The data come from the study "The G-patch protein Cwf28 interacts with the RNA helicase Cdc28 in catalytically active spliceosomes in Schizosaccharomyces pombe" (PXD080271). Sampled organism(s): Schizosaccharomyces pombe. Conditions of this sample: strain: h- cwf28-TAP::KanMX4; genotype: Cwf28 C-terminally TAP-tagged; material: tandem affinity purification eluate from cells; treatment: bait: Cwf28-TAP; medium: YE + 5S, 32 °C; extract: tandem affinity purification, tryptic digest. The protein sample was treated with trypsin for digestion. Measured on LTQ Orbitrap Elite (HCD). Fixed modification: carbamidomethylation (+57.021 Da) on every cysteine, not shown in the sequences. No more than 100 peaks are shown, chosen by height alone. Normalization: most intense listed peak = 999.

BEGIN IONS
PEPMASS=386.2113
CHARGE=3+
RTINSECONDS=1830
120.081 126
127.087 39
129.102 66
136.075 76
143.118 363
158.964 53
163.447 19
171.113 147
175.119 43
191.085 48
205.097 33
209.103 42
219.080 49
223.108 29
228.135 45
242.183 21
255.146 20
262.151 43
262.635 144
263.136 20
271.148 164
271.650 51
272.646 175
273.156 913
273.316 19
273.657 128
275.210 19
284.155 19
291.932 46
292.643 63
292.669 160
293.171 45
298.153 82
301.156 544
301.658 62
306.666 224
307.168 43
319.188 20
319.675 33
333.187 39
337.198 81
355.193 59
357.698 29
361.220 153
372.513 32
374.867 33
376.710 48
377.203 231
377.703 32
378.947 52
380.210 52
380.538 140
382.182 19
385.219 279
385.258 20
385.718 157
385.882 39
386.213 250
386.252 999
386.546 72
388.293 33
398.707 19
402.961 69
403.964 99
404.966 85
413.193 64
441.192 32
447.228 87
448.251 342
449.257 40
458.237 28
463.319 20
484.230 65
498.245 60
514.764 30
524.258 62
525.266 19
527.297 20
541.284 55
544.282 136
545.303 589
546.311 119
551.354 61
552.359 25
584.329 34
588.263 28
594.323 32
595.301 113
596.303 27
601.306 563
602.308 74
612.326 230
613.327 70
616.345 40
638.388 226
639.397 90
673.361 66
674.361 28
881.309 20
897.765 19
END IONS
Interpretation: KAHFGAPSSVR
P(correct): 0.99
Modified residues: none | Theoretical neutral mass: 1155.6149 Da | Precursor mass error: -2.4 ppm | Bonds covered: 8 of 10 | Species: Schizosaccharomyces pombe | Order not fixed by the main ion series: A2-H3, S9-V10
Ion assignments: y5++ = 273.156, y5 = 545.303, y4 = 448.251, prec+++ = 386.213, b6 = 612.326, b6++ = 306.666, b5++ = 271.148, y3 = 361.220, b5-NH3++ = 262.635, prec-NH3+++ = 380.538, y5++ isotope = 273.657, imm(F) = 120.081, y5 isotope = 546.311, b6-NH3 = 595.301, b6-NH3++ = 298.153, b3 = 337.198, prec+++ isotope = 386.546, b6 isotope = 613.327, y7 = 673.361, internal AHFG = 413.193, b5-NH3 = 524.258, b7++ = 355.193, b5 = 541.284, prec-H2O+++ = 380.210, b5++ isotope = 271.650, y1 = 175.119, b6++ isotope = 307.168, internal AH = 209.103, y4 isotope = 449.257, y6 = 616.345, a6 = 584.329, internal FG = 205.097, y10++ = 514.764, y7 isotope = 674.361, b6-NH3 isotope = 596.303, y5-H2O = 527.297, b3-H2O = 319.188, b5-NH3++ isotope = 263.136, b8++ = 398.707, b5-NH3 isotope = 525.266